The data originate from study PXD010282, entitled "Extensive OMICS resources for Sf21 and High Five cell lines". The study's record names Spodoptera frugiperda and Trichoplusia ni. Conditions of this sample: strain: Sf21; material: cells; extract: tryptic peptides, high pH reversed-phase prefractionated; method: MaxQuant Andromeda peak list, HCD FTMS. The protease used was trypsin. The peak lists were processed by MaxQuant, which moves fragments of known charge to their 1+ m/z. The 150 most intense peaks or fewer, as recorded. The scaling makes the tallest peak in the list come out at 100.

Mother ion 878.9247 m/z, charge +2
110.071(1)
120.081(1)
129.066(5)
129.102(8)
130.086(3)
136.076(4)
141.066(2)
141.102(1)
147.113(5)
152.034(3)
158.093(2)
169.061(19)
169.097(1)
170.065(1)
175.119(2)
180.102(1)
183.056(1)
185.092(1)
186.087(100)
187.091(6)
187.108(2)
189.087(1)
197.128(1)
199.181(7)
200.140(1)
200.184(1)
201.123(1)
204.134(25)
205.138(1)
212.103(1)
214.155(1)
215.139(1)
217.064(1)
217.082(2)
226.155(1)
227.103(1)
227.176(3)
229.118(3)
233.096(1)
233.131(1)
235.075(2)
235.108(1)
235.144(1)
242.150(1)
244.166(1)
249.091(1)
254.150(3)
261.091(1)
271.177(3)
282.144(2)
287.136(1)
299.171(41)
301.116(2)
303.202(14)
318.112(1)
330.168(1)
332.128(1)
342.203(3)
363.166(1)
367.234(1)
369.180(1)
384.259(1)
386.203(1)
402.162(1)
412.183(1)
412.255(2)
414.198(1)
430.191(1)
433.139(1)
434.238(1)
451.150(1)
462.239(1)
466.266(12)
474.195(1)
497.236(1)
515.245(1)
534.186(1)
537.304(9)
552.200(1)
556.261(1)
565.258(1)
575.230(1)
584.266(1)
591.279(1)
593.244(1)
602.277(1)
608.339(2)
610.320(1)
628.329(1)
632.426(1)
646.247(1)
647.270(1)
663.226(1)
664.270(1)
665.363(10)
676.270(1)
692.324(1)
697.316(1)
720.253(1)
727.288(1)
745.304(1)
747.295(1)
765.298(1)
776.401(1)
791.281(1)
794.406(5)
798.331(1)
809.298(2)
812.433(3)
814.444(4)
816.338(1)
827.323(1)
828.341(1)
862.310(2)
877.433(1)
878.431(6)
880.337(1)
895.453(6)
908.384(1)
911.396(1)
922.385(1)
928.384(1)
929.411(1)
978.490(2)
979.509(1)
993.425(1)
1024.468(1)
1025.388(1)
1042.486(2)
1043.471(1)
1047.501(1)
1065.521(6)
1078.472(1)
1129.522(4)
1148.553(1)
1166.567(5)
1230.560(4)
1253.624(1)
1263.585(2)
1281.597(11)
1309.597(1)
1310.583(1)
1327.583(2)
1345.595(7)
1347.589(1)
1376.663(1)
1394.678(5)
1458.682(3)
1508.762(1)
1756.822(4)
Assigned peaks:
  147.113 y(1) +K
  204.134 y(2) +G
  303.202 y(3) +V
  466.266 y(4) +Y
  537.304 y(5) +A
  608.339 y(6) +A
  665.363 y(7) +G
  794.406 y(8) +E
  895.453 y(9) +T
  1042.486 y(10) +M[Oxidation]
  1129.522 y(11) +S
  565.258 y(11) 2+
  1230.560 y(12) +T
  1345.595 y(13) +D
  1458.682 y(14) +I
  186.087 b(2) +GQ
  299.171 b(3) +I
  412.255 b(4) +I
  628.329 b(6) +DT
  129.102 y(1)-H2O
  130.086 y(1)-NH3
  187.108 y(2)-NH3
  776.401 y(8)-H2O
  978.490 y(10)-CH4SO
  1024.468 y(10)-H2O
  1065.521 y(11)-CH4SO
  556.261 y(11)-H2O 2+
  1166.567 y(12)-CH4SO
  1281.597 y(13)-CH4SO
  1327.583 y(13)-H2O
  1394.678 y(14)-CH4SO
  169.061 b(2)-NH3
  282.144 b(3)-NH3
  610.320 b(6)-H2O
  158.093 a(2)
  271.177 a(3)
  384.259 a(4)
  129.066 GA internal
  189.087 TS internal
  199.181 II-CO internal
  201.123 ID-CO internal
  214.155 QI-CO internal
  217.064 SM[Oxidation]-H2O internal
  217.082 DT internal
  227.176 II internal
  229.118 ID internal
  235.075 SM[Oxidation] internal
  235.108 AY internal
  242.150 QI internal
  249.091 M[Oxidation]T internal
  330.168 IDT internal
  342.203 IID internal
  363.166 GAAY internal
  451.150 DTSM[Oxidation] internal
  136.076 Imm-Y
  170.065 b(2)-NH3 13C
  187.091 b(2) 13C
  200.184 II-CO internal 13C
  205.138 y(2) 13C
Potential peptides:
  GQIIDTSM[Oxidation]TEGAAYVGK	0.99
Modifications: oxidation on M8
Chemical formula: C74H121N19O28S
Calculated mass: 1755.8349 Da
Error: -0.0 ppm
Bond coverage: 15 of 16
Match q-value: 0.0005
Observed mass: 1755.835 Da